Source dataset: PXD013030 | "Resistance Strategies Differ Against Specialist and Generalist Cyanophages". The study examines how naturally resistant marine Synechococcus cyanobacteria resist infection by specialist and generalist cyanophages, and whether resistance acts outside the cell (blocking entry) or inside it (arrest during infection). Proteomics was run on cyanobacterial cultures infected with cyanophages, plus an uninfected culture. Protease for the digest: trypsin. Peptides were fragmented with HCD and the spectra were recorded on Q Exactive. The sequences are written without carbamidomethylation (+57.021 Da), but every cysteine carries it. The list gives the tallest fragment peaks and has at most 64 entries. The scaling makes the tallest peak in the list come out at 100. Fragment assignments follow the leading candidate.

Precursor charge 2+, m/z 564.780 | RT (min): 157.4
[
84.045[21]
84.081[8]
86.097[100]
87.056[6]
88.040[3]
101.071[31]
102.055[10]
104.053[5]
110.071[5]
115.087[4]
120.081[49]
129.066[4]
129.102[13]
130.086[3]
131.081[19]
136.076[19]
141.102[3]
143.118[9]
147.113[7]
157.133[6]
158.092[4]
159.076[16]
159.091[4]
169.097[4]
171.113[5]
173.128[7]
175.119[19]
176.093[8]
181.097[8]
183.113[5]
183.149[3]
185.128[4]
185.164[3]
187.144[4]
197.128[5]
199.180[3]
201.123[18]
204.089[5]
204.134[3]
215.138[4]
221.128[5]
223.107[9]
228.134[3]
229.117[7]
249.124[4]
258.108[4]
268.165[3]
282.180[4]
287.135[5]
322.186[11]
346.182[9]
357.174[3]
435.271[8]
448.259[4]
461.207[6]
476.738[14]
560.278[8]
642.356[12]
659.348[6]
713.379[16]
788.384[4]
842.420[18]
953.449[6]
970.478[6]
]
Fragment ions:
175.119  y1
322.186  y2
435.271  y3
713.379  y5
842.420  y6
970.478  y7
159.076  b2
287.135  b3
158.092  y1-NH3
953.449  y7-NH3
476.738  y7-H2O^2
131.081  a2
258.108  int(QE)
84.045  immonium E-H2O
86.097  immonium L/I
101.071  immonium Q
102.055  immonium E
104.053  immonium M
120.081  immonium F
Peptide call: SAQEFMIFR
Match confidence: 0.99
Not ruled out: none in contention
Modifications: none
Formula: C51H77N13O14S
Calculated monoisotopic mass: 1127.5434 Da
Share of listed intensity explained: 57%
Cleavages seen: 6 of 8
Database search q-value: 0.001
Neutral mass: 1127.545 Da
Residues whose order the peaks leave open: S1-A2, F5-M6